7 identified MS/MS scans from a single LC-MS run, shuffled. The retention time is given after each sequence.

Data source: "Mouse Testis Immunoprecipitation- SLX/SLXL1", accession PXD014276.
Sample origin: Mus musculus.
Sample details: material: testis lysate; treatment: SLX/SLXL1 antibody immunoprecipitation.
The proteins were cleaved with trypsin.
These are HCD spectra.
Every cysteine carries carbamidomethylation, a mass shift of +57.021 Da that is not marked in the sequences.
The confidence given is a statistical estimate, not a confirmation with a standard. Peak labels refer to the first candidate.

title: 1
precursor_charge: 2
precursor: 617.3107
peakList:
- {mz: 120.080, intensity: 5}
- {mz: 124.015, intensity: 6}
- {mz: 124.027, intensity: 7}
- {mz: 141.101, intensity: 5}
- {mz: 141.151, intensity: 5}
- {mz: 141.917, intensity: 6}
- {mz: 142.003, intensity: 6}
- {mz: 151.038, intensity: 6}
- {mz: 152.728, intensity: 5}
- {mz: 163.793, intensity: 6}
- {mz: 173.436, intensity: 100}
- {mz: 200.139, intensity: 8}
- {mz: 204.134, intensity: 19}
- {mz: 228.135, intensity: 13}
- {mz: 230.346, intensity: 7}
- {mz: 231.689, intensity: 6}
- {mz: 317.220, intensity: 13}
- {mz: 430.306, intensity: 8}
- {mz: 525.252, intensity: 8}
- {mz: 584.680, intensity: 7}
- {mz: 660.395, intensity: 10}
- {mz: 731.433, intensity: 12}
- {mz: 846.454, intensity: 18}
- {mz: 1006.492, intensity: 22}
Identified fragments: 204.134 y2 | 317.220 y3 | 430.306 y4 | 660.395 y6 | 731.433 y7 | 846.454 y8 | 1006.492 y9 | 228.135 b2 | 200.139 a2
Top candidate: INCDATEILGK (very strong)
Eluted at 79.9 min

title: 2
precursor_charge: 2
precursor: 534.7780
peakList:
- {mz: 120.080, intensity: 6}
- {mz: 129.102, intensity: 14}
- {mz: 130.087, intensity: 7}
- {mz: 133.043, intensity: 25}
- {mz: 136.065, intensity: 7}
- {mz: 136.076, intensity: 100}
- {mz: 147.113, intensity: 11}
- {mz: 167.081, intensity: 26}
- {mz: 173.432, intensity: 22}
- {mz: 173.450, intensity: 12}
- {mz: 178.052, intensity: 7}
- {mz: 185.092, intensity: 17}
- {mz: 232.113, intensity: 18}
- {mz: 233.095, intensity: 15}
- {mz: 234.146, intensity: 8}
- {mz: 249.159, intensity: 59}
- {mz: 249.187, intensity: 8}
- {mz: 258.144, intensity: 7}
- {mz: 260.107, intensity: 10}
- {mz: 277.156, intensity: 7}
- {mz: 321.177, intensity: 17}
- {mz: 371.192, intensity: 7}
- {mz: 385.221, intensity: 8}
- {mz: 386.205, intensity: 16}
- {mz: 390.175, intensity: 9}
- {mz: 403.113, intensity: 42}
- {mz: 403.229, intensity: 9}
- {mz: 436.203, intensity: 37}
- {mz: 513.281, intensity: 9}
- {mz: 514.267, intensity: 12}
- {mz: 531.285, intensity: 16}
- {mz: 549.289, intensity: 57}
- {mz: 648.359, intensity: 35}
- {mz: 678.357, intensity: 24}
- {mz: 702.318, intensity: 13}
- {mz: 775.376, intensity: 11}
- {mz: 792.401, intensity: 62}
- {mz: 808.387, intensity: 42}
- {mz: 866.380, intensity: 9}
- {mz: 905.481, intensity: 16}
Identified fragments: 147.113 y1 | 403.229 y3 | 531.285 y4 | 678.357 y5 | 792.401 y6 | 905.481 y7 | 277.156 b2 | 129.102 y1-H2O | 130.087 y1-NH3 | 258.144 y2-NH3 | 385.221 y3-H2O | 386.205 y3-NH3 | 513.281 y4-H2O | 514.267 y4-NH3 | 775.376 y6-NH3 | 249.159 a2 | 390.175 int(NFQ) | 120.080 Imm-F | 136.076 Imm-Y
Top candidate: YLNFQQQK (very strong)
Another precursor seems to contribute: EMCVLDSSK/2 at m/z 534.74, with 234.146 y2 | 321.177 y3 | 436.203 y4 | 549.289 y5 | 648.359 y6 | 808.387 y7
Eluted at 59.2 min

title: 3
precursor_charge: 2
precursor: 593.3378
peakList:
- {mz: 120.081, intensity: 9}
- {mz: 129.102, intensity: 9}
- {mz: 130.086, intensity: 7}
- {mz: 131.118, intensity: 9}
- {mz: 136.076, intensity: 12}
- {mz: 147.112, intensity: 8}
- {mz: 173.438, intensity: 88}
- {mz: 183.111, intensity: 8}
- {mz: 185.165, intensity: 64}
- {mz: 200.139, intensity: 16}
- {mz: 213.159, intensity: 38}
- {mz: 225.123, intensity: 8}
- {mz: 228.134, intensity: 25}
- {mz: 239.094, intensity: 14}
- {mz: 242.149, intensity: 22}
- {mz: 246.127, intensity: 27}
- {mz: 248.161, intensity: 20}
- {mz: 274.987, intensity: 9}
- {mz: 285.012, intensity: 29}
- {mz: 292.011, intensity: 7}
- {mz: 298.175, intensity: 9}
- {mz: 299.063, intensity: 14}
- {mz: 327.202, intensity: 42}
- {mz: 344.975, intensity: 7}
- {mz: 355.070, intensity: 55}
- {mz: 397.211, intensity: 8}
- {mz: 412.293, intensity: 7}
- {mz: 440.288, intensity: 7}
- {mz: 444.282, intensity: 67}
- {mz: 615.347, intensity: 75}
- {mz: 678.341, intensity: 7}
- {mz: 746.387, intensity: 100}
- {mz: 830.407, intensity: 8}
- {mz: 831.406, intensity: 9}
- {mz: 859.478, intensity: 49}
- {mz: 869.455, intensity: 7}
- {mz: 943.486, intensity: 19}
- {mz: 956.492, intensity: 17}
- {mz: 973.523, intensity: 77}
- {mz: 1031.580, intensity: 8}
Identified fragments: 147.112 y1 | 248.161 y2 | 444.282 y4 | 615.347 y6 | 746.387 y7 | 859.478 y8 | 973.523 y9 | 213.159 b2 | 327.202 b3 | 440.288 b4 | 129.102 y1-H2O | 130.086 y1-NH3 | 956.492 y9-NH3 | 185.165 a2 | 412.293 a4 | 200.139 int(LN-CO) | 228.134 int(LN) | 298.175 int(PVT)
Top candidate: VLNLMGNPVTK (very strong)
Eluted at 91.7 min

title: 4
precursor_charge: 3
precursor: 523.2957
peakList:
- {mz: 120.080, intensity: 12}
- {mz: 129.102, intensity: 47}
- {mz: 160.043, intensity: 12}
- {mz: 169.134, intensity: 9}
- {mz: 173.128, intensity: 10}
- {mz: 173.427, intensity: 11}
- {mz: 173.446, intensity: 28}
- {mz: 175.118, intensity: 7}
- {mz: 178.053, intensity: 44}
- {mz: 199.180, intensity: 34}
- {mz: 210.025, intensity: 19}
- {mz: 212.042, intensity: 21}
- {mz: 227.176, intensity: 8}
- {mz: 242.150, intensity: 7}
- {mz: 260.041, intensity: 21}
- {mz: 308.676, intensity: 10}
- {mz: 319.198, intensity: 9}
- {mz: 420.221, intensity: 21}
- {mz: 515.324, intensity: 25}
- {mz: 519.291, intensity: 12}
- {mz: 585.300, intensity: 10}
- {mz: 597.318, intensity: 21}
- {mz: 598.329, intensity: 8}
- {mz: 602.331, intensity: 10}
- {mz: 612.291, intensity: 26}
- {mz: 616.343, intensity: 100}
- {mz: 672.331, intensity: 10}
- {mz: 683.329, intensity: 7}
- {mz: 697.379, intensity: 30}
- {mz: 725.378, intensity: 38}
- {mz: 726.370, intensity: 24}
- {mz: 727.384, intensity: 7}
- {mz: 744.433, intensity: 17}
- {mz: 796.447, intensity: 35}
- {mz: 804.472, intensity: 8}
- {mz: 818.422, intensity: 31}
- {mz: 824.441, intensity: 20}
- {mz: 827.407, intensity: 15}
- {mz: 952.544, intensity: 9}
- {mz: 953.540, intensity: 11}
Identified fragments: 175.118 y1 | 420.221 y4 | 519.291 y5 | 616.343 y6 | 308.676 y6^2 | 744.433 y7 | 612.291 b5 | 725.378 b6 | 824.441 b7 | 952.544 b8 | 697.379 b13^2 | 598.329 y6-H2O | 796.447 a7 | 953.540 b8 isotope
Top candidate: DRGPWIVKPVASSR (very strong)
Eluted at 62.1 min

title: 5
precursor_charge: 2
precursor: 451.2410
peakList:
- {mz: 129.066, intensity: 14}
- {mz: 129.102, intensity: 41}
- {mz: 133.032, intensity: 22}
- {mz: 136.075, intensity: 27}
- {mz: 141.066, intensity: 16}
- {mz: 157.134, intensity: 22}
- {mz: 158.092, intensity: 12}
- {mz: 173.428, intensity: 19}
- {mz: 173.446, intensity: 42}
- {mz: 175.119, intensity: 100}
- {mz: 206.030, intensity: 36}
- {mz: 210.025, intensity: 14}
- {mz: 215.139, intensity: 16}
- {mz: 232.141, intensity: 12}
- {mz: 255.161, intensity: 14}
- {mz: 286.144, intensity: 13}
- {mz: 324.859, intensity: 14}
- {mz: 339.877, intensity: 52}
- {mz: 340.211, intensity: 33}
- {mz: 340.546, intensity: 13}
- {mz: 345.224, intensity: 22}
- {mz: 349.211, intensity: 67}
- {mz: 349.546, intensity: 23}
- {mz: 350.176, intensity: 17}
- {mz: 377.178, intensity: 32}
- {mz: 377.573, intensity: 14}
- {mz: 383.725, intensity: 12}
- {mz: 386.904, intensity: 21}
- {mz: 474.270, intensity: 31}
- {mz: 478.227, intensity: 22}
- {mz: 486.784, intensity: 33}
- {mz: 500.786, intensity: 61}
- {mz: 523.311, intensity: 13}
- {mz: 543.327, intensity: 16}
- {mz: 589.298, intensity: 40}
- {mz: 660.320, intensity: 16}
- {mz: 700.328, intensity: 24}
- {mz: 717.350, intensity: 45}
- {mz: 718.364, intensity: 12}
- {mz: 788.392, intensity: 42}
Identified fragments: 175.119 y1 | 345.224 y3 | 474.270 y4 | 589.298 y5 | 717.350 y6 | 788.392 y7 | 158.092 y1-NH3 | 286.144 y5-H2O^2 | 700.328 y6-NH3 | 350.176 y6-H2O^2 | 157.134 a2
Top candidate: LAQDEAVR (very strong)
Eluted at 36.6 min

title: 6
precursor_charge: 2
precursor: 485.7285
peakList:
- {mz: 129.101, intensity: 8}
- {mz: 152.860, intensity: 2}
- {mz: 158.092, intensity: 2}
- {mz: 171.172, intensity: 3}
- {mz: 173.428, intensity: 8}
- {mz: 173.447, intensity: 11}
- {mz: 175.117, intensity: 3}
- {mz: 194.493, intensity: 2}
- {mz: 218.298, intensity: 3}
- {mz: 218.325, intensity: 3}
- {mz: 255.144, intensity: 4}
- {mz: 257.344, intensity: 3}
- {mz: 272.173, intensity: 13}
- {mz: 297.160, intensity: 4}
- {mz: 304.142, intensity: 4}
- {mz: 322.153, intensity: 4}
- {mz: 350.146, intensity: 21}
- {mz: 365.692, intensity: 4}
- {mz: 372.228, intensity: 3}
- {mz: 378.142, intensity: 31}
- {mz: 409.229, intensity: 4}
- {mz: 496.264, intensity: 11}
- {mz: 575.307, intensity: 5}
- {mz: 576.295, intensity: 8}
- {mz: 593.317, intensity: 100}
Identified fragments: 175.117 y1 | 272.173 y2 | 409.229 y3 | 496.264 y4 | 593.317 y5 | 297.160 y5^2 | 365.692 y6^2 | 378.142 b3 | 350.146 b6^2 | 158.092 y1-NH3 | 255.144 y2-NH3 | 575.307 y5-H2O | 576.295 y5-NH3 | 304.142 int(HPS-H2O) | 322.153 int(HPS)
Top candidate: [Gln->pyro-Glu]-QEHPSHPR (very strong)
Eluted at 20.7 min

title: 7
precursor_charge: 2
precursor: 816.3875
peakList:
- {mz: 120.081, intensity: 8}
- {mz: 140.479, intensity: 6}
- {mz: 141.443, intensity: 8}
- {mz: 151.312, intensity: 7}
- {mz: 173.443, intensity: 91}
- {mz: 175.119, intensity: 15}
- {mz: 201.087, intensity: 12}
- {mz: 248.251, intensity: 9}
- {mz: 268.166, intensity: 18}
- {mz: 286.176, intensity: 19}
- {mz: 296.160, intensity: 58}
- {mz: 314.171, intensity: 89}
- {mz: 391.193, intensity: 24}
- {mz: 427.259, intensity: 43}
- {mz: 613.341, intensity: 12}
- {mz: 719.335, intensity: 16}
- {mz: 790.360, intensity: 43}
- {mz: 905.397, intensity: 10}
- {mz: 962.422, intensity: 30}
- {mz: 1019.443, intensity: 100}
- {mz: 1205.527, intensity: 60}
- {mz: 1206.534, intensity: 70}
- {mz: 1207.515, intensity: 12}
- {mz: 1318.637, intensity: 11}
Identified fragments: 175.119 y1 | 391.193 y3 | 719.335 y7 | 790.360 y8 | 905.397 y9 | 962.422 y10 | 1019.443 y11 | 1205.527 y12 | 201.087 b2 | 314.171 b3 | 427.259 b4 | 613.341 b5 | 296.160 b3-H2O | 286.176 a3 | 1206.534 y12 isotope
Top candidate: [Acetyl]-ASLLWGGDAGAAESER (very strong)
Eluted at 139.2 min